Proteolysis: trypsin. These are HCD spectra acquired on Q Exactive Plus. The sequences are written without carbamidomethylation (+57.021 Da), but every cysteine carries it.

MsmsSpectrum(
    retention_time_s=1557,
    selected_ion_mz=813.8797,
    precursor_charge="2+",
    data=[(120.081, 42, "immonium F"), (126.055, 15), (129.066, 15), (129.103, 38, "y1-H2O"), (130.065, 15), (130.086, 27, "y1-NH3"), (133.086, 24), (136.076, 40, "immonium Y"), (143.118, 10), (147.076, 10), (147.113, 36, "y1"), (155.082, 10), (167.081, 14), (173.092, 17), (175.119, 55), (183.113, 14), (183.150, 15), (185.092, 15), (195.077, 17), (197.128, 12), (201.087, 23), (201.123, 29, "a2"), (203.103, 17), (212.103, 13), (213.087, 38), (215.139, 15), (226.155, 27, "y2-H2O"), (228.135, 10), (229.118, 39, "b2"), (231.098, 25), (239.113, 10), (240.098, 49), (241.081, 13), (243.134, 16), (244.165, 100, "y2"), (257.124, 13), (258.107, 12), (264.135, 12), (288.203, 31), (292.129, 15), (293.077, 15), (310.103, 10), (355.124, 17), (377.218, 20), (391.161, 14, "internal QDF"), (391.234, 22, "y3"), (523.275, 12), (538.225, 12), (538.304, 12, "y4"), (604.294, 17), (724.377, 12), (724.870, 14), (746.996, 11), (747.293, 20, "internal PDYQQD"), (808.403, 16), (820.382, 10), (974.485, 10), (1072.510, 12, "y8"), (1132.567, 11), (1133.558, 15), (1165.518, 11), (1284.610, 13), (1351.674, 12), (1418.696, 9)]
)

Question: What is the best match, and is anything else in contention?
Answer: LDNPDYQQDFFPK - 99%

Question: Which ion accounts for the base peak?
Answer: The ion observed at m/z 244.165 is y2. It represents the last 2 residues (PK), charge 1+.

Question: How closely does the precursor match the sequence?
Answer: A theoretical m/z of 813.8754 puts the error at +5.3 ppm.

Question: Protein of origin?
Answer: Epidermal growth factor receptor (EGFR, P00533), residues 1167 to 1179.

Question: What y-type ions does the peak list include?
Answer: y1, y2, y3, y4 and y8.